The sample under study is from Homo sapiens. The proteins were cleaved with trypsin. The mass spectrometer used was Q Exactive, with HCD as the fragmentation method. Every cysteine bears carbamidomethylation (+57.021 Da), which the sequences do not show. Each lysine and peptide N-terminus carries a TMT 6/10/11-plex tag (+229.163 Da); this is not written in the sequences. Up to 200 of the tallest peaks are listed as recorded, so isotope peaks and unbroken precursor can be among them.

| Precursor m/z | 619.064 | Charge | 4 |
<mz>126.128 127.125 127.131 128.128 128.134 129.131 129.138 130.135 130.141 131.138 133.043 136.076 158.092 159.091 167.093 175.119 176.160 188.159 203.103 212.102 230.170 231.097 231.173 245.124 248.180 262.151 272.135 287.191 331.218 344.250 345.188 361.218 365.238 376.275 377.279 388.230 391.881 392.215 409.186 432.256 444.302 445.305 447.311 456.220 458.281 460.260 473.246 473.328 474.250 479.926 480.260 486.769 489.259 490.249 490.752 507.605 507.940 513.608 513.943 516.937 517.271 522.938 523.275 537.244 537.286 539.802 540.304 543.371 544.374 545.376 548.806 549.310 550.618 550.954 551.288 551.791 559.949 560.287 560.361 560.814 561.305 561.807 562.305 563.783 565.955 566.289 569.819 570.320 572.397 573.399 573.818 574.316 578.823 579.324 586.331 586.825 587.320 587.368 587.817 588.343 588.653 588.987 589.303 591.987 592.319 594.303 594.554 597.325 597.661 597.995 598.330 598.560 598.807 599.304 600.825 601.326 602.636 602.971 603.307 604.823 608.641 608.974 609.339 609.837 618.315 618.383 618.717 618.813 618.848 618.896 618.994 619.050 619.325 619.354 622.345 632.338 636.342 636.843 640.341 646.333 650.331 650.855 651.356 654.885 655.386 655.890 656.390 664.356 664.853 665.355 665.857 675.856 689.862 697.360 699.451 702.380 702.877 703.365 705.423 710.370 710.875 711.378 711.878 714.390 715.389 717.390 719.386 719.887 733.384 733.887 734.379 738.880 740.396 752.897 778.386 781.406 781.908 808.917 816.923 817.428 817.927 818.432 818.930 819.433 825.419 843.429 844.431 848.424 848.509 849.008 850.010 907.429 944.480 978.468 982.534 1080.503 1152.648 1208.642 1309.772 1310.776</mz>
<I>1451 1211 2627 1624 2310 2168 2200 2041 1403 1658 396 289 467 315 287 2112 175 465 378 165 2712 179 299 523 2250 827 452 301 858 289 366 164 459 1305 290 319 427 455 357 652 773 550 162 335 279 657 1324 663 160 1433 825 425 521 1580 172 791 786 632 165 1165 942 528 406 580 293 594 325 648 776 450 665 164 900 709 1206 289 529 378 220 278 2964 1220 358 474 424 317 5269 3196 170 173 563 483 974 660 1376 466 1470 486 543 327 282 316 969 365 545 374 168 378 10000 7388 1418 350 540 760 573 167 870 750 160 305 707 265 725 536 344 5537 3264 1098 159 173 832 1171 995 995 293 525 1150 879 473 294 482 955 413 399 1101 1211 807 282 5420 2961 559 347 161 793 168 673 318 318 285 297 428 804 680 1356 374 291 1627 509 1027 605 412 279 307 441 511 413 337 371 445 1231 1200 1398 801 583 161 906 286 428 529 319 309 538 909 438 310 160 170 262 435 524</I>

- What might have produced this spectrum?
  TEELNREVAGHTEQLQM(+15.99)SR (99%)

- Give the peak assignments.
  126.128 -> reporter, 127.125 -> reporter, 127.131 -> reporter, 128.128 -> reporter, 128.134 -> reporter, 129.131 -> reporter, 129.138 -> reporter, 130.135 -> reporter, 130.141 -> reporter, 131.138 -> reporter, 158.092 -> y1-NH3, 175.119 -> y1, 230.170 -> whole tag, 231.173 -> whole tag 13C, 245.124 -> y2-NH3, 262.151 -> y2, 331.218 -> b1, 345.188 -> y3-CH4SO, 409.186 -> y3, 460.260 -> b2, 473.246 -> y4-CH4SO, 474.250 -> y4-CH4SO 13C, 486.769 -> b6++, 489.259 -> b11+++, 522.938 -> b12+++, 523.275 -> b12+++ 13C, 537.244 -> y4, 551.288 -> b7++, 551.791 -> b7++ 13C, 561.305 -> a3, 562.305 -> a3 13C, 565.955 -> b13+++, 566.289 -> b13+++ 13C, 586.331 -> y5-CH4SO, 589.303 -> b3, 600.825 -> b8++, 601.326 -> b8++ 13C, 608.641 -> b14+++, 608.974 -> b14+++ 13C, 636.342 -> b9++, 636.843 -> b9++ 13C, 646.333 -> b15+++, 650.331 -> y5, 664.853 -> b10++, 665.355 -> b10++ 13C, 665.857 -> b10++ 13C2, 702.380 -> b4, 714.390 -> y6-CH4SO, 715.389 -> y6-CH4SO 13C, 733.384 -> b11++, 733.887 -> b11++ 13C, 778.386 -> y6, 843.429 -> y7-CH4SO, 844.431 -> y7-CH4SO 13C, 848.424 -> b13++, 907.429 -> y7, 944.480 -> y8-CH4SO

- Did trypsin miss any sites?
  1 left uncut: after R6.

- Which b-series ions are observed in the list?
  b1, b2, b3, b4, b6, b7, b8, b9, b10, b11, b12, b13, b14 and b15.

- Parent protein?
  Keratin, type I cytoskeletal 19 (KRT19, P08727), residues 275 to 293.